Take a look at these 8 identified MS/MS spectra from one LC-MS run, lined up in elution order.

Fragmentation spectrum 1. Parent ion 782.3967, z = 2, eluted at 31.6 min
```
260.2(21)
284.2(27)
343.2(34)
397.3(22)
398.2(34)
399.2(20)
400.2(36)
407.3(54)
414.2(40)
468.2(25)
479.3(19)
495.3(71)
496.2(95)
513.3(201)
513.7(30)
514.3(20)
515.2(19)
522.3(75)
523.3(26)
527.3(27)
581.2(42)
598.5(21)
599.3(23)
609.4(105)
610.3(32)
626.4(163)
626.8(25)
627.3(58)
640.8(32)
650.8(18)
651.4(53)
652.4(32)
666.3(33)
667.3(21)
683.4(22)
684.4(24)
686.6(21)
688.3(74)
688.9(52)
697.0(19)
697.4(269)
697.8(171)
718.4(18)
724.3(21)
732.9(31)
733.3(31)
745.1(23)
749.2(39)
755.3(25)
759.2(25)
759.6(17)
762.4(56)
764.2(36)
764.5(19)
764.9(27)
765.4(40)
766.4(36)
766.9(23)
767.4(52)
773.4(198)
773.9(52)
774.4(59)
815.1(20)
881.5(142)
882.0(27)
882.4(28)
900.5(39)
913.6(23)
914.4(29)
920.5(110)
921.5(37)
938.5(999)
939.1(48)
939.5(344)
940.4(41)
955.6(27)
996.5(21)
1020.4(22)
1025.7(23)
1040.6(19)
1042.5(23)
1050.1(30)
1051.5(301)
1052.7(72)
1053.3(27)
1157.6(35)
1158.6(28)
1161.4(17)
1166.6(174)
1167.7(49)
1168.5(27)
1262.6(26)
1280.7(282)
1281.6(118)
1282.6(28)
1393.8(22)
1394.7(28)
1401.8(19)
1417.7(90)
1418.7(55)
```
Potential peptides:
#1 VAINDIGTEEDFIK, probability 99%
Mods: none | Calculated monoisotopic mass: 1562.7828 Da | Bond coverage: 11 of 13 | Observed mass: 1562.779 Da | Stretches of unproven order: V1-A2, T8-E9
Fragment annotation: [(938.5, "y8"), (1051.5, "y9"), (1280.7, "y11"), (697.4, "y12^2"), (513.3, "b5"), (773.4, "precursor-H2O^2"), (1166.6, "y10"), (626.4, "b6"), (881.5, "y7"), (1281.6, "y11 M+1"), (920.5, "y8-H2O"), (609.4, "b6-NH3"), (496.2, "b5-NH3"), (1417.7, "b13"), (522.3, "y4"), (1052.7, "y9 M+1"), (495.3, "b5-H2O"), (762.4, "y6-H2O"), (1418.7, "b13 M+1"), (407.3, "y3"), (651.4, "y5"), (767.4, "b8-NH3"), (1167.7, "y10 M+1"), (1157.6, "b11"), (398.2, "b4"), (610.3, "b6-NH3 M+1"), (1158.6, "b11 M+1"), (284.2, "b3"), (1262.6, "y11-H2O"), (523.3, "y4 M+1"), (913.6, "b9"), (1042.5, "b10"), (683.4, "b7"), (1393.8, "y12"), (260.2, "y2"), (598.5, "a6")]

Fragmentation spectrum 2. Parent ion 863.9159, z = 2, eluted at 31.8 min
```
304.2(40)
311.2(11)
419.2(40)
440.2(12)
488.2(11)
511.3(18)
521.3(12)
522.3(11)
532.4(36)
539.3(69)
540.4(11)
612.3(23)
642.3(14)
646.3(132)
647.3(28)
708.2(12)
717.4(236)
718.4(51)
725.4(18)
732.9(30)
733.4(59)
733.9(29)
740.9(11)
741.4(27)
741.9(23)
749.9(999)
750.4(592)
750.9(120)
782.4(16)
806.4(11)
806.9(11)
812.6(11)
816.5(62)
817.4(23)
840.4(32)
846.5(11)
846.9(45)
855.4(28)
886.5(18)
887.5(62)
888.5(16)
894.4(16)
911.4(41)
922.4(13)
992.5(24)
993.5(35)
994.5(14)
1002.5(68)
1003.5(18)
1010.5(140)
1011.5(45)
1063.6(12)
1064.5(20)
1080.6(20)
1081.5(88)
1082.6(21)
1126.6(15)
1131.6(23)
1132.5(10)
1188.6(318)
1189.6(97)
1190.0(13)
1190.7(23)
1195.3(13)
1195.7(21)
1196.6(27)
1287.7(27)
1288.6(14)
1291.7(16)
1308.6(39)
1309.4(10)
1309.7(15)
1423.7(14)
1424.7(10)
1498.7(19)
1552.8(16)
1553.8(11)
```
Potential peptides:
#1 DLPNVGEDAVANLDER, probability 99%
Mods: none | Calculated monoisotopic mass: 1725.8170 Da | Bond coverage: 12 of 15 | Observed mass: 1725.817 Da | Stretches of unproven order: D1-L2, P3-N4, E15-R16
Fragment annotation: [(749.9, "y14^2"), (1188.6, "y11"), (717.4, "y6"), (1010.5, "b10"), (646.3, "y5"), (1189.6, "y11 M+1"), (1081.5, "b11"), (539.3, "b5"), (1002.5, "y9"), (887.5, "y8"), (816.5, "y7"), (718.4, "y6 M+1"), (1011.5, "b10 M+1"), (911.4, "b9"), (419.2, "y3"), (304.2, "y2"), (1308.6, "b13"), (532.4, "y4"), (993.5, "b10-NH3"), (840.4, "b8"), (647.3, "y5 M+1"), (1287.7, "y12"), (992.5, "b10-H2O"), (1131.6, "y10"), (817.4, "y7 M+1"), (1082.6, "b11 M+1"), (1195.7, "b12"), (1064.5, "b11-NH3"), (1003.5, "y9 M+1"), (888.5, "y8 M+1"), (994.5, "b10-NH3 M+1"), (1288.6, "y12 M+1"), (1423.7, "b14"), (540.4, "b5 M+1"), (1132.5, "y10 M+1"), (1424.7, "b14 M+1")]

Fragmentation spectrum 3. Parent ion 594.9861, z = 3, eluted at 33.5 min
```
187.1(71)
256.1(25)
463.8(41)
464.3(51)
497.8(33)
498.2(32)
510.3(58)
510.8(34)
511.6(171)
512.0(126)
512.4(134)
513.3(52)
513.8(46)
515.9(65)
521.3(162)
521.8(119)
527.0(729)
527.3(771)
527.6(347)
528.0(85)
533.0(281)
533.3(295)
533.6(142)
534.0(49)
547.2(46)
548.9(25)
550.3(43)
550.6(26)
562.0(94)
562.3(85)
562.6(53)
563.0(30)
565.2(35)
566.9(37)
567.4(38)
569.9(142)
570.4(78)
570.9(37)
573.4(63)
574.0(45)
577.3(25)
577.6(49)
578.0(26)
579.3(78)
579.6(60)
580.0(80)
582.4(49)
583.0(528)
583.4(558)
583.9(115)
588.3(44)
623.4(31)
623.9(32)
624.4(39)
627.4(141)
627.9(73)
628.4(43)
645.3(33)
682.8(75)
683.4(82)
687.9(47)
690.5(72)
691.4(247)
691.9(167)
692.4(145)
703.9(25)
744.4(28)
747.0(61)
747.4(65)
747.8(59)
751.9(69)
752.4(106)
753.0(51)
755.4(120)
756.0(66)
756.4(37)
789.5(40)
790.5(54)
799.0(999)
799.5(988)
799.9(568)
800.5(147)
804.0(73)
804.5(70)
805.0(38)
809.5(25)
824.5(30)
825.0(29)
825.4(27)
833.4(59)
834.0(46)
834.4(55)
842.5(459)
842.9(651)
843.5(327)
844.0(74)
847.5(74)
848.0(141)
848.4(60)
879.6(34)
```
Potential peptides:
#1 VSSQQDIVHVAELVMK, probability 99%
Mods: none | Calculated monoisotopic mass: 1781.9346 Da | Bond coverage: 8 of 15 | Observed mass: 1781.936 Da | Stretches of unproven order: Q5-D6, I7-H9, E12-K16
Fragment annotation: [(799.0, "y14^2"), (842.9, "y15^2"), (583.0, "b11^2"), (533.3, "y14^3"), (691.4, "y12^2"), (569.9, "y10^2"), (627.4, "y11^2 or b6-H2O"), (755.4, "y13^2"), (562.3, "y15^3"), (690.5, "y6"), (187.1, "b2"), (789.5, "y7"), (645.3, "b6")]

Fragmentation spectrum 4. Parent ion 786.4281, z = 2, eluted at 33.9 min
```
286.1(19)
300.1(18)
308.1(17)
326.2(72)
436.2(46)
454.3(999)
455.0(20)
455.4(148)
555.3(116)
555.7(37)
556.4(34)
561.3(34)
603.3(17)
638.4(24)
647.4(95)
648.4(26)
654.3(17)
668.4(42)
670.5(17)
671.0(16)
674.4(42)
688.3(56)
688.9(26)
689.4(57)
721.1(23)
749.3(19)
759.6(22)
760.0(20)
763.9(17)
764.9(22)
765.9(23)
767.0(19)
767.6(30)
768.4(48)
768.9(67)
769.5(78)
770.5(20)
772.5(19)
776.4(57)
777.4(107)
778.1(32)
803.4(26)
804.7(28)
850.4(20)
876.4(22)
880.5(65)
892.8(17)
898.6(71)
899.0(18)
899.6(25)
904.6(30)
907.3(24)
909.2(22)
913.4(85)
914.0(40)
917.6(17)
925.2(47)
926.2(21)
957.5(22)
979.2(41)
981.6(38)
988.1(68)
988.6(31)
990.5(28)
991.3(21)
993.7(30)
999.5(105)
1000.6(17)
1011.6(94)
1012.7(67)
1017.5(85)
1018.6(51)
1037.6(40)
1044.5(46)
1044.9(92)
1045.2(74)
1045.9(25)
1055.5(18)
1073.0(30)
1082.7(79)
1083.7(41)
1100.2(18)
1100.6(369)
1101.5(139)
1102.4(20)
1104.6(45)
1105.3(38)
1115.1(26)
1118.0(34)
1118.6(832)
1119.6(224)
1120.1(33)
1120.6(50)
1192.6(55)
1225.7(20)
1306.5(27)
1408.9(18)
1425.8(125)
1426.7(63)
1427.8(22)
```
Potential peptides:
#1 SSTADVLETLTPPIK, probability 99%
Mods: none | Calculated monoisotopic mass: 1570.8454 Da | Bond coverage: 8 of 14 | Observed mass: 1570.842 Da | Stretches of unproven order: S1-A4, D5-V6, P12-I14
Fragment annotation: [(454.3, "y4"), (1118.6, "b11"), (1100.6, "b11-H2O"), (1119.6, "b11 M+1"), (1101.5, "b11-H2O M+1"), (1425.8, "b14"), (555.3, "y5"), (777.4, "precursor-H2O^2"), (999.5, "b10-H2O"), (1011.6, "y9"), (1017.5, "b10"), (769.5, "y7"), (898.6, "y8"), (1012.7, "y9 M+1"), (880.5, "y8-H2O"), (1426.7, "b14 M+1"), (1018.6, "b10 M+1"), (668.4, "y6"), (674.4, "b7"), (561.3, "b6"), (993.7, "y9-H2O"), (803.4, "b8"), (876.4, "a9"), (1225.7, "y11"), (770.5, "y7 M+1"), (1000.6, "b10-H2O M+1")]

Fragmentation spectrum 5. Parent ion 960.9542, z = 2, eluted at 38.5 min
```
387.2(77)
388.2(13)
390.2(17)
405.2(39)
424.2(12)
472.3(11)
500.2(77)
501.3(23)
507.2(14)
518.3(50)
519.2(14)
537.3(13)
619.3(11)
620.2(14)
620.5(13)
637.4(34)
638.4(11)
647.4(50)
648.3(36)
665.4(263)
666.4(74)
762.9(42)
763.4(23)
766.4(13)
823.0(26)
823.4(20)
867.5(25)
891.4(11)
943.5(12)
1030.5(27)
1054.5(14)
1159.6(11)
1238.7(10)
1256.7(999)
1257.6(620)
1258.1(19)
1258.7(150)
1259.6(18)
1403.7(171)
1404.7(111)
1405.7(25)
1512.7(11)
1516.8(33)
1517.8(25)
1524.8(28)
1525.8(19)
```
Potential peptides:
#1 EFQLFPEYTDELYAR, probability 98%
Mods: none | Calculated monoisotopic mass: 1919.8941 Da | Bond coverage: 8 of 14 | Observed mass: 1919.894 Da | Stretches of unproven order: E1-F2, P6-E7, D10-L12, Y13-R15
Fragment annotation: [(1256.7, "y10"), (1257.6, "y10 M+1"), (665.4, "b5"), (1403.7, "y11"), (1404.7, "y11 M+1"), (387.2, "b3-H2O"), (500.2, "b4-H2O"), (666.4, "b5 M+1"), (518.3, "b4"), (647.4, "b5-H2O"), (405.2, "b3"), (637.4, "a5"), (1516.8, "y12"), (1030.5, "y8"), (823.0, "y13^2"), (1517.8, "y12 M+1"), (867.5, "y7"), (1054.5, "b8"), (519.2, "b4 M+1"), (766.4, "y6"), (1512.7, "b12")]

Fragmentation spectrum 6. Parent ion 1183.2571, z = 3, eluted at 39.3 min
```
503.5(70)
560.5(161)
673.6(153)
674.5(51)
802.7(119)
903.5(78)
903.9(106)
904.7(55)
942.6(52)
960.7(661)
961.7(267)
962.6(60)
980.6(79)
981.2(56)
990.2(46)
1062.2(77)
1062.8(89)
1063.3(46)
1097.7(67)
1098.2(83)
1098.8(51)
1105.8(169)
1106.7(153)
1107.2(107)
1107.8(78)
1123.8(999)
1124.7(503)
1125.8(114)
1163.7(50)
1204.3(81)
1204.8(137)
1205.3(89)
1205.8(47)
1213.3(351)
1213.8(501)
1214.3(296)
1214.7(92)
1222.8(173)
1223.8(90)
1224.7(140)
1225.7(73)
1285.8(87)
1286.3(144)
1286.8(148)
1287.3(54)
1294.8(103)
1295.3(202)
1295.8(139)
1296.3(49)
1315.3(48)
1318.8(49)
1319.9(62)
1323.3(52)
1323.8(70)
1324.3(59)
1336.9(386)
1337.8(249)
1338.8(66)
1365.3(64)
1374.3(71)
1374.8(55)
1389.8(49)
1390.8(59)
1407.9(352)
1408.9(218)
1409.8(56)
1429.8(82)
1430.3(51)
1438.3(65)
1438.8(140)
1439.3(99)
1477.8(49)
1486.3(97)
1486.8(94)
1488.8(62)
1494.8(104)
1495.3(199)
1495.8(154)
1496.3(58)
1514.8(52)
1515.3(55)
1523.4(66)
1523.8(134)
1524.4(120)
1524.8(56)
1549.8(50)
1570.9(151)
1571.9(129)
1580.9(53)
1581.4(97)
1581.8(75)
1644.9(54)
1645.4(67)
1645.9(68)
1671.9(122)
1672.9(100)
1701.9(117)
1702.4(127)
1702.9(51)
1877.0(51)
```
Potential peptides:
#1 LMEQAGYSESKPLDLTLTYANVYGTELGDQLK, probability 99%
Mods: none | Calculated monoisotopic mass: 3546.7440 Da | Bond coverage: 15 of 31 | Observed mass: 3546.749 Da | Stretches of unproven order: L1-K11, P12-D14, L15-L17, Q30-K32
Fragment annotation: [(1123.8, "y10"), (960.7, "y9"), (1124.7, "y10 M+1"), (1336.9, "y12"), (1407.9, "y13"), (1213.3, "b22^2"), (961.7, "y9 M+1"), (1337.8, "y12 M+1"), (1408.9, "y13 M+1"), (1222.8, "y11"), (560.5, "y5"), (673.6, "y6"), (1570.9, "y14"), (1224.7, "b11"), (1571.9, "y14 M+1"), (1671.9, "y15"), (802.7, "y7"), (1494.8, "b27^2"), (1294.8, "b23^2"), (1672.9, "y15 M+1"), (1223.8, "y11 M+1"), (1285.8, "b23-H2O^2"), (1204.3, "b22-H2O^2"), (980.6, "b18-H2O^2"), (1062.2, "b19-H2O^2"), (1225.7, "b11 M+1"), (503.5, "y4"), (1645.9, "b15-NH3"), (1097.7, "b20-H2O^2"), (1438.3, "b26^2"), (1319.9, "y12-NH3"), (1390.8, "y13-NH3"), (1580.9, "b29^2"), (942.6, "y9-H2O"), (1323.3, "b24^2"), (674.5, "y6 M+1"), (1877.0, "b17"), (1163.7, "b21^2"), (1549.8, "b14"), (1318.8, "y12-H2O"), (1389.8, "y13-H2O")]

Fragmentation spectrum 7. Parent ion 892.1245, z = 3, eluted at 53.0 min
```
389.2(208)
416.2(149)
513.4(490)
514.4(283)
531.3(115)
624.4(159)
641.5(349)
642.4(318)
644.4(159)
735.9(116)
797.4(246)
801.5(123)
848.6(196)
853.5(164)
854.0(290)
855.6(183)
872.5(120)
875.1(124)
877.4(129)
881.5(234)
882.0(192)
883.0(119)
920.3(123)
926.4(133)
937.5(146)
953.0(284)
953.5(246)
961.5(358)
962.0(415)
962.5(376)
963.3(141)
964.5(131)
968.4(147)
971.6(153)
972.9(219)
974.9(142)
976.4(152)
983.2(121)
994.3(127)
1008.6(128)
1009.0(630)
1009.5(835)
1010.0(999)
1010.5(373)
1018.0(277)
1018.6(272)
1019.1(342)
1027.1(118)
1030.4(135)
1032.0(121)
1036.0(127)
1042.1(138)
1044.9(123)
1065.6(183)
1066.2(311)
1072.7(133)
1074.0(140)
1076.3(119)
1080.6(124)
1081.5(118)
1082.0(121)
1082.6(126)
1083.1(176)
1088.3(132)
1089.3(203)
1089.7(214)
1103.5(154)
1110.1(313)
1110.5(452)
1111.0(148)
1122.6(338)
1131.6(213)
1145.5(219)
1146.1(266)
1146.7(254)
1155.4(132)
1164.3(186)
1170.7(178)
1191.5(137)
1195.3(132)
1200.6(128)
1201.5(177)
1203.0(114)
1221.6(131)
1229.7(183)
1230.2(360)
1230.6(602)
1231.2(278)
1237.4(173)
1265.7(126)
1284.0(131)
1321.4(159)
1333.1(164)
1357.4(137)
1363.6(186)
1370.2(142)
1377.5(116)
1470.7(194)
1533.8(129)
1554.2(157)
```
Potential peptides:
#1 DGDQPEFLQAVYEVLDTLQPVVAK, probability 85%
Mods: none | Calculated monoisotopic mass: 2673.3538 Da | Bond coverage: 6 of 23 | Observed mass: 2673.352 Da | Stretches of unproven order: D1-Q4, P5-V11, E13-D16, T17-L18, P20-K24
Fragment annotation: [(513.4, "y5"), (641.5, "y6"), (1363.6, "b12"), (855.6, "y8"), (624.4, "y6-NH3 or b6-H2O"), (416.2, "b4"), (1200.6, "b11"), (1082.0, "y19^2 or b19^2")]

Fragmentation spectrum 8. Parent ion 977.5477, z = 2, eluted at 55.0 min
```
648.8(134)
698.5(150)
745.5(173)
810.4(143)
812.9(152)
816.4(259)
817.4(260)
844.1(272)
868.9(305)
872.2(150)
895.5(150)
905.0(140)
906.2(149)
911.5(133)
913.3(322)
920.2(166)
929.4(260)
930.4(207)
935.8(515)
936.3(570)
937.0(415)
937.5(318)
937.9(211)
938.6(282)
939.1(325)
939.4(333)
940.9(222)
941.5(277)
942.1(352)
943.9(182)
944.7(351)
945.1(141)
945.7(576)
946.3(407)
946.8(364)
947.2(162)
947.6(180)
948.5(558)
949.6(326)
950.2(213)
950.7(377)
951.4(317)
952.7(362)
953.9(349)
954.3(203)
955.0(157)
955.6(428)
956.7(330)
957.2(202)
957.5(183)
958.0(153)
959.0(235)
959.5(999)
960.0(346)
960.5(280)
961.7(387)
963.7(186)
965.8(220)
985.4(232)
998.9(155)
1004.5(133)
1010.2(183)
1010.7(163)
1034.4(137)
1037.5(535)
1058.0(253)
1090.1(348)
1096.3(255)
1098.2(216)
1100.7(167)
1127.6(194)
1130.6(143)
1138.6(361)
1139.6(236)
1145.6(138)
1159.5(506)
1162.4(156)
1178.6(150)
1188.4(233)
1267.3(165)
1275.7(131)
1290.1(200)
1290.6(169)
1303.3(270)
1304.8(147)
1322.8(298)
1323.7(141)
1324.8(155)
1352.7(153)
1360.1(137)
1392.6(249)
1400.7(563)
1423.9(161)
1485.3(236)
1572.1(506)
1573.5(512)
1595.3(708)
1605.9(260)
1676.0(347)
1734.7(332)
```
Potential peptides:
#1 GALVQDIINTIALTAIEAQ, probability 90%
Mods: none | Calculated monoisotopic mass: 1953.0783 Da | Bond coverage: 6 of 18 | Observed mass: 1953.081 Da | Stretches of unproven order: G1-I8, N9-T10, A15-Q19
Fragment annotation: [(1138.6, "b11"), (1322.8, "b13"), (929.4, "y9"), (816.4, "y8"), (1139.6, "b11 M+1"), (1127.6, "y11-NH3"), (745.5, "y7"), (1423.9, "b14"), (1304.8, "b13-H2O"), (810.4, "b8"), (1323.7, "b13 M+1")]

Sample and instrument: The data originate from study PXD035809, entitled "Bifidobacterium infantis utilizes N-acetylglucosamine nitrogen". The study covers Bifidobacterium longum subsp. infantis and Bifidobacterium longum subsp. infantis ATCC 15697 = JCM 1222 = DSM 20088. The sample: strain: ATCC 15697 (UMA 272); material: cells; medium: modified MRS with L-cysteine 0.03% only; time: mid-exponential phase. Protease: trypsin. Source instrument: Orbitrap Fusion. The fragment scans are low resolution (about ±0.5 m/z).